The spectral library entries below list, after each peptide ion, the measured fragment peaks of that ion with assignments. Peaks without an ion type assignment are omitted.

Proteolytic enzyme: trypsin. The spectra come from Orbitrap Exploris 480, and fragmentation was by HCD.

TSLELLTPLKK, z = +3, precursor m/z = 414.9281
102.055  82 Imm-E
129.103  508 y1-18
130.087  64 y1-17
147.113  142 y1
161.093  599 a2
171.077  132 b2-18
173.129  474 internal SL-28
183.150  109 internal PL-28
189.088  349 b2
197.129  63 internal LT-18
201.124  242 internal SL
211.145  135 internal PL
215.140  392 internal LT
242.187  106 internal LK
243.135  457 internal LE
243.177  277 y4^2
257.198  55 y2-18
275.209  319 y2
284.161  166 b3-18
293.700  80 y5^2
302.172  65 b3
330.167  166 internal SLE
339.240  188 internal PLK
356.219  129 internal LEL
388.293  136 y3
413.205  110 b4-18
431.215  197 b4
440.288  66 internal TPLK
443.252  57 internal SLEL
462.301  136 y8-18^2
467.337  63 y4-18
471.307  60 y8^2
485.346  999 y4
516.304  60 a5
526.289  159 b5-18
544.299  179 b5
568.383  64 y5-18
571.365  72 y10^2
586.394  458 y5
657.384  55 b6
681.467  57 y6-18
699.479  296 y6
794.552  65 y7-18
812.563  325 y7
923.597  54 y8-18
941.606  224 y8
Estimated confidence: 99%